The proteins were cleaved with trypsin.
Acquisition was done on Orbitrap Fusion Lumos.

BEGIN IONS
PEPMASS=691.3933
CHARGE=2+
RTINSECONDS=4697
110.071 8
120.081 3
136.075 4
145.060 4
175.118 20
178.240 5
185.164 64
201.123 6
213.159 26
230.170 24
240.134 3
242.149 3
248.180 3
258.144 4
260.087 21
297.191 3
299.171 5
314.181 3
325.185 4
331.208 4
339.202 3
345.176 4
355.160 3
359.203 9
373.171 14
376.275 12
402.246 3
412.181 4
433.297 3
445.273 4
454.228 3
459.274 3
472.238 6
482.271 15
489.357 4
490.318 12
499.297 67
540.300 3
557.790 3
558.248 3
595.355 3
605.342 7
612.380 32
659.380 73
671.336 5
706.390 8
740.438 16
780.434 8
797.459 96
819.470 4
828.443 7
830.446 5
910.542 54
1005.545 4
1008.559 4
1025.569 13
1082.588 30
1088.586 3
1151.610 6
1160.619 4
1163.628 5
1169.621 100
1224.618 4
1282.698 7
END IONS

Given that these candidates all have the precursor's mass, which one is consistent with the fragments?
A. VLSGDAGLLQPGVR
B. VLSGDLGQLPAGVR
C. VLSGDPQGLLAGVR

B (VLSGDLGQLPAGVR).

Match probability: 99%
Fragment annotation: 145.060 (internal SG) | 175.118 (y1+) | 185.164 (a2+) | 201.123 (internal LS) | 213.159 (b2+) | 240.134 (internal LSG-H2O) | 242.149 (internal QL) | 258.144 (internal LSG) | 260.087 (internal SGD) | 299.171 (internal LGQ) | 314.181 (y3-NH3+) | 325.185 (internal PAGV) | 331.208 (y3+) | 339.202 (b4-H2O+) | 373.171 (internal LSGD) | 402.246 (y4+) | 454.228 (b5-H2O+) | 472.238 (b5+) | 482.271 (y5-NH3+) | 499.297 (y5+) | 595.355 (y6-NH3+) | 612.380 (y6+) | 740.438 (y7+) | 780.434 (y8-NH3+) | 797.459 (y8+) | 910.542 (y9+) | 1025.569 (y10+) | 1082.588 (y11+) | 1151.610 (y12-H2O+) | 1169.621 (y12+) | 1282.698 (y13+)